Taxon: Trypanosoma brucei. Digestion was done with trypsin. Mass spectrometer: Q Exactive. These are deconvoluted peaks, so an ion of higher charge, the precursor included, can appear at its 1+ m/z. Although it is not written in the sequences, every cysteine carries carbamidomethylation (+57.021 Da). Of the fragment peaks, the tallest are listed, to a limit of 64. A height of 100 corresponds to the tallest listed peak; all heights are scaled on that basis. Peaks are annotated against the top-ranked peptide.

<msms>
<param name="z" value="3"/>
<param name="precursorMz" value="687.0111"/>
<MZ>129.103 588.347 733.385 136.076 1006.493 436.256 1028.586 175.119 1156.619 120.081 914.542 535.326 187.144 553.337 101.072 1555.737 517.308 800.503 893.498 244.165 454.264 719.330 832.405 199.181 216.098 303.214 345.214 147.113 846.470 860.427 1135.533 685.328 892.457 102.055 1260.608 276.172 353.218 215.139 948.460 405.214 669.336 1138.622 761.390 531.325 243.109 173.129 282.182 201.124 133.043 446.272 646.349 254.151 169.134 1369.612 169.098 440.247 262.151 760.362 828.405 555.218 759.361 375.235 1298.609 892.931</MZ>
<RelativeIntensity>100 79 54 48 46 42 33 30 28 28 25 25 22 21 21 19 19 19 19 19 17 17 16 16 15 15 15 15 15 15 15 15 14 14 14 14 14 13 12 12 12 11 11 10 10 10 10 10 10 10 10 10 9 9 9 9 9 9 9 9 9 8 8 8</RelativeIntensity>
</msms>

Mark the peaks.
y1 at 175.119; y2 at 303.214; y4 at 531.325; y5 at 646.349; y6 at 733.385; y7 at 846.470; y8 at 1006.493; y9 at 1135.533; y10 at 1298.609; y11^2 at 685.328; y13 at 1555.737; b2 at 276.172; b3 at 405.214; imm E at 102.055; imm F at 120.081; imm C(cam) at 133.043; imm Y at 136.076

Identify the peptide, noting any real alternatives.
FKEVSVAYECLSDVEKR (prob. 99%)

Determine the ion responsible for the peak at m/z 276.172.
The m/z 276.172 peak is b2, meaning the first 2 residues (FK), charge 1+.

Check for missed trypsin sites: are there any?
2 found, after K2 and K16.